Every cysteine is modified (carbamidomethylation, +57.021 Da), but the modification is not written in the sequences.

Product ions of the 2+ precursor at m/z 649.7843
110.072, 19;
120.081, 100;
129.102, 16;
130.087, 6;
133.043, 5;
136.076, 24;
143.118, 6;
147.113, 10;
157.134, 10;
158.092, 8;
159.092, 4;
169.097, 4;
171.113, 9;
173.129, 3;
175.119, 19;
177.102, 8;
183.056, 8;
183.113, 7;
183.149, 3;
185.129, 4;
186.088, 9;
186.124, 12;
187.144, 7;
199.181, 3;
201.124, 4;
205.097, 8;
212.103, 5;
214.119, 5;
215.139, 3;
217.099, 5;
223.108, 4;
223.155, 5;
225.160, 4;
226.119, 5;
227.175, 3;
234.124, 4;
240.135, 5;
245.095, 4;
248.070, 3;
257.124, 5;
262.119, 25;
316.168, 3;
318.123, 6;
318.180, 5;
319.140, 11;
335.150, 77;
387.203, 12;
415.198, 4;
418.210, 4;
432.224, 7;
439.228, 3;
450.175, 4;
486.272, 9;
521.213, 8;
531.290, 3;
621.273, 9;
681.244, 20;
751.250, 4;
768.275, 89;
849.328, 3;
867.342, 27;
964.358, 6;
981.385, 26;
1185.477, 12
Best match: LGFNVSCADCR [confident, 99%]
Formula: C52H83N17O18S2
Backbone bonds with an ion: 10 of 10
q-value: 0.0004
Source protein: DNAation factor subunit beta (LOC118281778, A0A2H1VMR1)
Position in protein: 34-44
Observed mass: 1297.554 Da
Order taken from the database: none
Identified fragments:
110.072, 19 = unknown;
120.081, 100 = immonium F;
129.102, 16 = unknown;
130.087, 6 = unknown;
133.043, 5 = immonium C(cam);
136.076, 24 = unknown;
143.118, 6 = a2;
147.113, 10 = unknown;
157.134, 10 = unknown;
158.092, 8 = y1-NH3;
159.092, 4 = unknown;
169.097, 4 = unknown;
171.113, 9 = b2;
173.129, 3 = unknown;
175.119, 19 = y1;
177.102, 8 = int(GF-CO);
183.056, 8 = unknown;
183.113, 7 = unknown;
183.149, 3 = unknown;
185.129, 4 = unknown;
186.088, 9 = unknown;
186.124, 12 = int(NV-CO);
187.144, 7 = unknown;
199.181, 3 = unknown;
201.124, 4 = unknown;
205.097, 8 = int(GF);
212.103, 5 = unknown;
214.119, 5 = int(NV);
215.139, 3 = unknown;
217.099, 5 = unknown;
223.108, 4 = unknown;
223.155, 5 = unknown;
225.160, 4 = unknown;
226.119, 5 = unknown;
227.175, 3 = unknown;
234.124, 4 = int(FN-CO);
240.135, 5 = unknown;
245.095, 4 = unknown;
248.070, 3 = int(SC);
257.124, 5 = unknown;
262.119, 25 = int(FN);
316.168, 3 = unknown;
318.123, 6 = y2-NH3;
318.180, 5 = b3;
319.140, 11 = int(GFN);
335.150, 77 = y2;
387.203, 12 = unknown;
415.198, 4 = b4-NH3;
418.210, 4 = int(GFNV);
432.224, 7 = b4;
439.228, 3 = unknown;
450.175, 4 = y3;
486.272, 9 = unknown;
521.213, 8 = y4;
531.290, 3 = b5;
621.273, 9 = unknown;
681.244, 20 = y5;
751.250, 4 = y6-NH3;
768.275, 89 = y6;
849.328, 3 = y7-H2O;
867.342, 27 = y7;
964.358, 6 = y8-NH3;
981.385, 26 = y8;
1185.477, 12 = y10

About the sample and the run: Organisms in this study: Spodoptera frugiperda and Trichoplusia ni. Recorded for this sample: strain: Sf21; material: cells; extract: tryptic peptides, high pH reversed-phase prefractionated; method: MaxQuant Andromeda peak list, HCD FTMS. Digestion was done with trypsin. Fragments with a clear isotope pattern were recalculated as singly charged ions.